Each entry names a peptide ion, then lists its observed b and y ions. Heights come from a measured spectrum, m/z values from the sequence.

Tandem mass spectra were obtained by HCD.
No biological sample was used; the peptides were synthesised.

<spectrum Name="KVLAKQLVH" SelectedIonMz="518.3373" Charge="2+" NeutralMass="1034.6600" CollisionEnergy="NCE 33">
<mass>156.08 808.50 880.60 695.42 404.76 907.57 624.38 454.29 255.15 781.53 228.17 496.29 412.29 368.23 341.25 668.45 348.21 312.70</mass>
<int>999 453 243 223 155 117 109 101 95 73 66 59 39 39 34 28 22 16</int>
<annotation>"y_1" "y_7" "b_8" "y_6" "y_7(2+)" "y_8" "y_5" "y_8(2+)" "y_2" "b_7" "b_2" "y_4" "b_4" "y_3" "b_3" "b_6" "y_6(2+)" "y_5(2+)"</annotation>
</spectrum>

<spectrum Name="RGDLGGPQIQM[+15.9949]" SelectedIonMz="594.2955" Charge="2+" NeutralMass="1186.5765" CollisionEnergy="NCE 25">
<mass>894.48 781.40 1022.54 294.11 166.05 556.28 391.20 447.74 407.20 499.26 442.24 632.31 511.77 689.33 329.16 746.35 653.34 859.43 327.17 535.25 214.13</mass>
<int>999 666 586 500 457 180 166 157 147 89 81 66 63 42 36 34 16 14 7 6 4</int>
<annotation>"b_9" "b_8" "b_10" "y_2" "y_1" "b_6" "b_8(2+)" "b_9(2+)" "y_3" "b_5" "b_4" "y_5" "b_10(2+)" "y_6" "b_3" "y_7" "b_7" "y_8" "b_7(2+)" "y_4" "b_2"</annotation>
</spectrum>

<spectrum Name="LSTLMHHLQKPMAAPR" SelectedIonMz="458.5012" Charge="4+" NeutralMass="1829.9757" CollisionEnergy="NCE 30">
<mass>642.34 643.35 321.67 574.82 573.30 545.29 414.25 709.38 544.29 708.87 643.86 473.25 201.12 765.41 531.28 898.49 770.43 510.61 429.24 506.29 472.92 385.72 429.57 546.30 343.21 415.26 383.55 272.17 820.41 175.12 449.75 1011.58 302.17 1148.64</mass>
<int>999 602 496 348 346 266 264 236 231 222 189 150 139 128 124 97 95 94 87 83 81 80 80 62 60 58 53 53 50 46 43 42 38 17</int>
<annotation>"y_6" "y_11(2+)" "y_6(2+)" "y_10(2+)" "y_15(3+)" "y_5" "y_4" "b_12(2+)" "y_14(3+)" "y_12(2+)" "b_11(2+)" "b_12(3+)" "b_2" "y_13(2+)" "b_9(2+)" "y_8" "y_7" "y_13(3+)" "y_11(3+)" "y_9(2+)" "y_12(3+)" "y_7(2+)" "b_11(3+)" "b_5" "y_3" "b_4" "y_10(3+)" "y_2" "b_7" "y_1" "y_8(2+)" "y_9" "b_3" "y_10"</annotation>
</spectrum>

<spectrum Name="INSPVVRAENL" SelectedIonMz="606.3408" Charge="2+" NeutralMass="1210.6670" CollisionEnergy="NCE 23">
<mass>897.52 228.13 984.55 315.17 492.78 483.77 449.26 602.33 540.79 966.54 246.14 701.39 1098.59 549.80 800.46 610.36 766.46 511.29 837.49 132.10 446.22 375.19 1080.58 412.22 400.73</mass>
<int>999 882 797 672 580 578 506 279 260 229 219 157 146 117 97 68 55 45 40 33 29 28 23 9 7</int>
<annotation>"y_8" "b_2" "y_9" "b_3" "y_9(2+)" "b_9(2+)" "y_8(2+)" "y_5" "b_10(2+)" "b_9" "y_2" "y_6" "y_10" "y_10(2+)" "y_7" "b_6" "b_7" "b_5" "b_8" "y_1" "y_4" "y_3" "b_10" "b_4" "y_7(2+)"</annotation>
</spectrum>

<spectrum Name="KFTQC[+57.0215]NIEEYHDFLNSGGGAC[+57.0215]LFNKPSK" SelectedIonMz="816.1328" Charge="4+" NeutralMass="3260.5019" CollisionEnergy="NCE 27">
<mass>993.52 720.40 906.44 331.20 1099.48 913.41 1135.00 783.34 497.26 833.49 704.67 970.44 718.85 856.87 848.93 974.97 650.32 573.34 511.24 147.11 1045.14 775.39 1150.52 996.12 1215.02 1056.50 661.83 1121.02 1021.48 725.82 561.29 532.78 459.29 589.80 919.75 234.14 1271.56 1313.58 1042.46 779.35 618.31 1070.97 417.25 1178.60 360.71 276.17 892.43 377.22 1235.62 1185.54</mass>
<int>999 973 881 866 757 732 683 682 662 622 553 525 448 426 410 397 349 340 336 334 321 309 289 281 279 276 273 263 256 245 235 222 220 219 201 199 191 190 189 184 180 174 172 151 146 142 137 121 120 113</int>
<annotation>"y_8" "y_6" "y_17(2+)" "y_3" "b_19(2+)" "b_14(2+)" "b_20(2+)" "b_12(2+)" "y_8(2+)" "y_7" "y_19(3+)" "b_15(2+)" "y_14(2+)" "b_13(2+)" "y_16(2+)" "y_18(2+)" "y_18(3+)" "y_5" "b_8(2+)" "y_1" "y_27(3+)" "y_15(2+)" "b_9" "y_26(3+)" "b_21(2+)" "y_19(2+)" "y_13(2+)" "y_20(2+)" "b_8" "b_11(2+)" "y_10(2+)" "y_9(2+)" "y_4" "y_11(2+)" "y_24(3+)" "y_2" "b_22(2+)" "b_10" "b_17(2+)" "b_6" "y_12(2+)" "b_18(2+)" "y_7(2+)" "y_11" "y_6(2+)" "b_2" "b_7" "b_3" "y_12" "y_21(2+)"</annotation>
</spectrum>

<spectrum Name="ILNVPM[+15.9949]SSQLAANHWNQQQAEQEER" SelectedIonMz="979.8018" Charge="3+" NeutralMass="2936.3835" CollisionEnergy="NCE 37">
<mass>341.22 227.18 1259.56 1445.64 561.26 175.12 761.34 304.16 1017.46 1145.52 889.40 690.31 1582.70 1127.52 1696.74 1767.78 433.20 791.85 1838.82 1249.56 919.91 440.29 1084.00 1201.03 976.45 884.39 848.87 1951.90 1040.48 509.23 723.32</mass>
<int>999 729 304 218 199 189 186 158 137 135 133 110 109 97 86 78 74 65 62 57 55 55 42 38 36 30 22 22 21 17 13</int>
<annotation>"b_3" "b_2" "y_10" "y_11" "y_4" "y_1" "y_6" "y_2" "y_8" "y_9" "y_7" "y_5" "y_12" "y_19(2+)" "y_13" "y_14" "y_3" "y_12(2+)" "y_15" "y_21(2+)" "y_15(2+)" "b_4" "y_18(2+)" "y_20(2+)" "y_16(2+)" "y_14(2+)" "y_13(2+)" "y_16" "y_17(2+)" "y_8(2+)" "y_11(2+)"</annotation>
</spectrum>

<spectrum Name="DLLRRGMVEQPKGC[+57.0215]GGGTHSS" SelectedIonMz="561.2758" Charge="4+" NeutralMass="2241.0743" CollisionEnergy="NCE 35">
<mass>599.82 535.79 193.08 106.05 712.40 638.32 330.14 494.27 819.30 602.25 471.27 684.01 229.12 522.73 547.62 740.91 648.35 604.64 327.71 216.10 545.23 762.28 381.65 421.74 906.45 956.98 475.27 431.19 273.12 849.43 356.22 400.22 281.49</mass>
<int>999 719 285 215 180 176 136 136 131 120 118 100 70 64 61 53 47 40 39 37 36 33 31 30 27 24 21 20 13 13 12 12 6</int>
<annotation>"b_10(2+)" "b_9(2+)" "y_2" "y_1" "b_12(2+)" "b_18(3+)" "y_3" "b_13(3+)" "y_9" "y_7" "b_8(2+)" "b_19(3+)" "b_2" "y_11(2+)" "b_14(3+)" "b_13(2+)" "b_11(2+)" "b_17(3+)" "b_5(2+)" "y_4(2+)" "y_6" "y_8" "y_8(2+)" "b_7(2+)" "b_17(2+)" "b_18(2+)" "b_12(3+)" "y_4" "y_6(2+)" "b_15(2+)" "b_6(2+)" "b_10(3+)" "b_7(3+)"</annotation>
</spectrum>